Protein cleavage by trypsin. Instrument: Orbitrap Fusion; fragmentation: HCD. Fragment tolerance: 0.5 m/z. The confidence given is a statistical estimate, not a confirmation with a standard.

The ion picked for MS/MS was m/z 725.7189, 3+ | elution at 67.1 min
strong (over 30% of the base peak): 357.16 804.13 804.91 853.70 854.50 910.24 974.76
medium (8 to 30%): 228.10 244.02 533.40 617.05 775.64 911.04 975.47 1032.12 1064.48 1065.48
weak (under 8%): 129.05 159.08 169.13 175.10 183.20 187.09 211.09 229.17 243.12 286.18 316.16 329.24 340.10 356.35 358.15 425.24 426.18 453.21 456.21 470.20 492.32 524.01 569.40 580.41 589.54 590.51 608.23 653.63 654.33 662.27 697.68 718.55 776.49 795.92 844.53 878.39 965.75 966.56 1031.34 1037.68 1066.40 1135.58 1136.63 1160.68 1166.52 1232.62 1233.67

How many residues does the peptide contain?
19 residues in total.

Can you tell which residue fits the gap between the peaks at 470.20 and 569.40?
They sit 99.20 apart, and that matches valine (V) (residue mass 99.07).

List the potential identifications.
LNEIVGNEETVSRLEVFAR (confidence 0.99)

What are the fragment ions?
y1 (175.10), y4 (492.32), y10^2 (589.54), y12^2 (718.55), y13^2 (775.64), y14^2 (804.13), y15^2 (853.70), y16^2 (910.24), y17^2 (974.76), b2 (228.10), b3 (357.16), b4 (470.20), b5 (569.40), b2-NH3 (211.09), b3-NH3 (340.10), b4-NH3 (453.21), a3 (329.24), b3+i (358.15)

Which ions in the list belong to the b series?
b2, b3, b4 and b5.